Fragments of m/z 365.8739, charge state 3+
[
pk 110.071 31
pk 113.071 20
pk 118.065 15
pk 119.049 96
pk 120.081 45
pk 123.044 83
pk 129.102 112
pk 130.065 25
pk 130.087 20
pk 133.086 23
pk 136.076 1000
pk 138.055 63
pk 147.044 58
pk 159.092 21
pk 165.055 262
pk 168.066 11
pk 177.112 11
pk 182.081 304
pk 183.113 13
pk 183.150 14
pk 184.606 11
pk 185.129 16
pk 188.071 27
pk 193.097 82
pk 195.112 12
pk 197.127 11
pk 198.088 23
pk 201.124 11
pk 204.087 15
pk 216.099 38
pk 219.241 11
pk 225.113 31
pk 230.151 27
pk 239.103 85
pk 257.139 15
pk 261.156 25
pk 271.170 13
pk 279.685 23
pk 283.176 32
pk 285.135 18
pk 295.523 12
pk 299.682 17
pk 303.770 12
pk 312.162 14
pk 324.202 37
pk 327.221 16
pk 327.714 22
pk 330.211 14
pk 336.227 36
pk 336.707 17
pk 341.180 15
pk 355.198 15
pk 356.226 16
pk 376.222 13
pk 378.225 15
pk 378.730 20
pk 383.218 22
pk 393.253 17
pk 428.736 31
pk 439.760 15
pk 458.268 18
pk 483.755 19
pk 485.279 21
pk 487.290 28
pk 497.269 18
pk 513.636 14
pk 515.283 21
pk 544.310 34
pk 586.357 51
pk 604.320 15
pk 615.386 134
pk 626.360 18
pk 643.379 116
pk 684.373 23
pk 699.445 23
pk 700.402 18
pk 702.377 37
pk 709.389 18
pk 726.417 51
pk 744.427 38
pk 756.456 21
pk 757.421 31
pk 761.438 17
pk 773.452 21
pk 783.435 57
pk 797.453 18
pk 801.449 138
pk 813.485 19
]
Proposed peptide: KTKEVIGTGY
Confidence in the match: secure
Molecular formula: C49H82N12O16 | Error: +2.5 ppm | Intensity explained: 39% | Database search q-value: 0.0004 | Protein match: Protein canopy homolog 3 (CNPY3, Q9BT09) | Species: Homo sapiens
Peaks accounted for:
m/z 182.08: y1
m/z 239.10: y2
m/z 230.15: b2
m/z 487.29: b4
m/z 586.36: b5
m/z 699.45: b6
m/z 756.46: b7
m/z 378.73: b7++
m/z 198.09: internal GTG-H2O
m/z 216.10: internal GTG
m/z 136.08: immonium Y

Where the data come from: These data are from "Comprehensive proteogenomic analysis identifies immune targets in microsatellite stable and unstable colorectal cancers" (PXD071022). This one is from Homo sapiens. Conditions of this sample: material: primary tumor tissue (colon); clinical group: colorectal adenocarcinoma; extract: HLA class I peptides (W6/32 immunoprecipitation). The peptides were not produced by a protease digestion step. Data acquired on Orbitrap Ascend.